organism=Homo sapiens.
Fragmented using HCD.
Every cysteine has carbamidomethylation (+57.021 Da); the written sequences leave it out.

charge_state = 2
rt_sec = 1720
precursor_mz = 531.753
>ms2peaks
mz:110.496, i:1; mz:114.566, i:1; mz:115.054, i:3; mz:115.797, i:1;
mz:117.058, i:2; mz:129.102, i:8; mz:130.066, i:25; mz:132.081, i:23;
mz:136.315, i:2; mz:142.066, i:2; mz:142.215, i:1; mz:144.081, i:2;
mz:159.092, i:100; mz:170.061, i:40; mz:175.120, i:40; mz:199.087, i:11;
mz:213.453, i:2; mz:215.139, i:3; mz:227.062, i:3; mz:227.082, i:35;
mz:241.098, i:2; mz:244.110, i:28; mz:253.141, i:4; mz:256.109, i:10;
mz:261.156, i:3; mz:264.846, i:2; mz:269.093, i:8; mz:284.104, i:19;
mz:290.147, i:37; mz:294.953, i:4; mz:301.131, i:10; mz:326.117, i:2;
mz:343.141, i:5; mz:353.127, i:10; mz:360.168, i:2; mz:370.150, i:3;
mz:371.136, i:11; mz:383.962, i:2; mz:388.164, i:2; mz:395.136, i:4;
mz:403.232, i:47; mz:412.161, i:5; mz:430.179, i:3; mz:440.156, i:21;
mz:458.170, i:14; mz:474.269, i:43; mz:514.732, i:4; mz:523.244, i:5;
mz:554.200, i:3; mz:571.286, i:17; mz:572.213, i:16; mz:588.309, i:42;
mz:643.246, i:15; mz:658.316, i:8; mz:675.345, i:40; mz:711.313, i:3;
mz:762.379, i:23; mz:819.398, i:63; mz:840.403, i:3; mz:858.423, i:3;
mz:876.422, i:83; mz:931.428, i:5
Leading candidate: WGGSSNALDR
ID confidence: 99%
Other contenders: none
PTMs: none
Molecular formula: C44H67N15O16
Organism: Homo sapiens
Observed mass: 1061.491 Da
Explained peaks: [(175.12, "y1"), (290.15, "y2"), (403.23, "y3"), (474.27, "y4"), (588.31, "y5"), (675.35, "y6"), (762.38, "y7"), (819.40, "y8"), (876.42, "y9"), (244.11, "b2"), (301.13, "b3"), (388.16, "b4"), (571.29, "y5-NH3"), (658.32, "y6-NH3"), (370.15, "b4-H2O"), (572.21, "b6-NH3"), (643.25, "b7-NH3"), (360.17, "a4"), (523.24, "precursor-NH3++"), (159.09, "immonium W")]